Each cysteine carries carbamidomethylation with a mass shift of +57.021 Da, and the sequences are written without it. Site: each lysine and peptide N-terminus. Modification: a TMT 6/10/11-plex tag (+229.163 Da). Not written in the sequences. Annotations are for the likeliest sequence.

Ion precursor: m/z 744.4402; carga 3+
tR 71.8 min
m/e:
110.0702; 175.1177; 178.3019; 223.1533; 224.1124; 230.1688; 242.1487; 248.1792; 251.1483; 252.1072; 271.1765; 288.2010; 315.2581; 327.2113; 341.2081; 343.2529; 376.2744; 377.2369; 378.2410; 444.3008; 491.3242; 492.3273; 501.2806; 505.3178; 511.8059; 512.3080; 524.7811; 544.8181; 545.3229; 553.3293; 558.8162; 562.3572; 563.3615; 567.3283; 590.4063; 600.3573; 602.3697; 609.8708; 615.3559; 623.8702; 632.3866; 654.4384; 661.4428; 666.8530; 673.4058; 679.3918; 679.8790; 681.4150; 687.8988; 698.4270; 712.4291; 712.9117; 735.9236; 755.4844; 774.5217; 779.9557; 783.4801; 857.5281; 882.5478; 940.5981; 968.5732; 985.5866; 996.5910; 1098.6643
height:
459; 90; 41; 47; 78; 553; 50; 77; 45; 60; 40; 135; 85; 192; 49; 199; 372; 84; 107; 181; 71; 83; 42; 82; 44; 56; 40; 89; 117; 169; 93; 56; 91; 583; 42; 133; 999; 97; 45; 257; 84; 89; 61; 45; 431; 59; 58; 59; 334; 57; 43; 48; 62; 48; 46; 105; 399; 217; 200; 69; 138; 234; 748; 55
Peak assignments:
  376.2744 y1 +K
  505.3178 y2 +E
  602.3697 y3 +P
  673.4058 y4 +A
  857.5281 y6 +LA
  985.5866 y7 +Q
  1098.6643 y8 +L
  343.2529 b1 +I
  444.3008 b2 +T
  654.4384 b4 +PL
  783.4801 b5 +E
  882.5478 b6 +V
  996.5910 b7 +N
  567.3283 b8++ +H
  623.8702 b9++ +L
  687.8988 b10++ +Q
  779.9557 b12++ +LA
  558.8162 b8-NH3++
  615.3559 b9-NH3++
  679.3918 b10-NH3++
  735.9236 b11-NH3++
  315.2581 a1
  755.4844 a5
  223.1533 int. HL-CO
  224.1124 int. NH-CO
  242.1487 int. LQ
  251.1483 int. HL
  252.1072 int. NH
  110.0702 Imm-H
  230.1688 cleaved tag
Peptide: ITPLEVNHLQLAAPEK
How sure: probable
Next best: none
Modifications: only the fixed ones; Elemental formula: C96[13C]8H173N23[15N]2O28; Matched intensity: 73%; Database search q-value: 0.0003; From protein: Neuronal vesicle trafficking-associated protein 2 (Nsg2, P47759); Residues: 28-43; Residues the ladder does not order: P3-L4, L11-A12

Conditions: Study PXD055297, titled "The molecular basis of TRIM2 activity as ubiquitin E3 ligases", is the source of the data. Organisms in this study: Homo sapiens and Mus musculus. Recorded for this sample: method: TMT isobaric labelling, high pH reversed-phase fractionation, nanoLC-MS/MS DDA; fraction: fraction 3. Protein cleavage by trypsin. How were the ions fragmented? By HCD.